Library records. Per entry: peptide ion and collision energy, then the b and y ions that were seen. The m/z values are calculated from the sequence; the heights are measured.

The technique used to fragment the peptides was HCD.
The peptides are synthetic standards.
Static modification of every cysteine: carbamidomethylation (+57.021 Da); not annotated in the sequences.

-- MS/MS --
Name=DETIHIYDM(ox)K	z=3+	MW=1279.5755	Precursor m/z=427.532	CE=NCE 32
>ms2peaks
147.113 | 284 "y1"
245.077 | 316 "b2"
294.148 | 999 "y2"
343.165 | 30 "y5++"
409.175 | 221 "y3"
411.694 | 843 "y6++"
468.236 | 194 "y7++"
518.760 | 159 "y8++"
572.238 | 521 "y4"
685.323 | 383 "y5"
822.381 | 258 "y6"
872.415 | 54 "b7"

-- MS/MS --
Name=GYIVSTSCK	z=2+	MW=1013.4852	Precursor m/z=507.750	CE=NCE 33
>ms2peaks
147.113 | 524 "y1"
221.092 | 510 "b2"
307.143 | 265 "y2"
334.176 | 318 "b3"
394.175 | 208 "y3"
495.223 | 174 "y4"
582.255 | 999 "y5"
681.324 | 980 "y6"
794.408 | 407 "y7"

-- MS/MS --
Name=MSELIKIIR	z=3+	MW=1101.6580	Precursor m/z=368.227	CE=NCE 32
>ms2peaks
175.119 | 249 "y1"
201.147 | 6 "y3++"
219.080 | 24 "b2"
265.195 | 81 "y4++"
288.203 | 214 "y2"
321.737 | 79 "y5++"
348.122 | 38 "b3"
378.279 | 160 "y6++"
401.287 | 535 "y3"
442.800 | 56 "y7++"
461.206 | 8 "b4"
486.316 | 213 "y8++"
529.382 | 999 "y4"
642.466 | 558 "y5"
755.550 | 293 "y6"
884.593 | 15 "y7"

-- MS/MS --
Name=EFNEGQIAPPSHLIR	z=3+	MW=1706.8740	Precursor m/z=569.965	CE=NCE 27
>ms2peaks
175.119 | 23 "y1"
269.677 | 8 "y4++"
277.118 | 39 "b2"
288.203 | 8 "y2"
313.193 | 10 "y5++"
361.719 | 64 "y6++"
391.161 | 23 "b3"
401.287 | 10 "y3"
410.245 | 999 "y7++"
445.764 | 276 "y8++"
502.306 | 54 "y9++"
520.204 | 15 "b4"
538.346 | 13 "y4"
566.335 | 17 "y10++"
577.225 | 7 "b5"
594.846 | 118 "y11++"
625.378 | 21 "y5"
659.367 | 38 "y12++"
705.284 | 52 "b6"
716.389 | 77 "y13++"
722.431 | 173 "y6"
789.923 | 5 "y14++"
818.368 | 20 "b7"
819.484 | 387 "y7"
889.405 | 9 "b8"
890.521 | 95 "y8"
1003.605 | 26 "y9"
1131.663 | 1 "y10"
1188.685 | 2 "y11"

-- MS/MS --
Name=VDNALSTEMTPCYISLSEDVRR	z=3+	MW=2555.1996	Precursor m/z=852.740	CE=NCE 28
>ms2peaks
175.119 | 80 "y1"
329.146 | 198 "b3"
400.183 | 215 "b4"
430.288 | 76 "y3"
747.872 | 183 "y12++"
798.396 | 179 "y13++"
863.916 | 259 "y14++"
928.438 | 196 "y15++"
978.961 | 440 "y16++"
1022.477 | 999 "y17++"
1079.019 | 346 "y18++"
1114.538 | 113 "y19++"

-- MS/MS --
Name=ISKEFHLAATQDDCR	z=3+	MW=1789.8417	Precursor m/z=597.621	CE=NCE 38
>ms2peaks
175.119 | 273 "y1"
201.123 | 115 "b2"
335.150 | 999 "y2"
371.698 | 111 "b6++"
428.240 | 55 "b7++"
450.177 | 249 "y3"
458.261 | 33 "b4"
565.203 | 183 "y4"
593.767 | 77 "y10++"
667.301 | 40 "y11++"
693.262 | 136 "y5"
742.388 | 306 "b6"
794.310 | 282 "y6"
795.870 | 47 "y13++"
839.386 | 92 "y14++"
865.347 | 416 "y7"
936.384 | 733 "y8"
1049.468 | 371 "y9"
1186.527 | 103 "y10"
1333.595 | 28 "y11"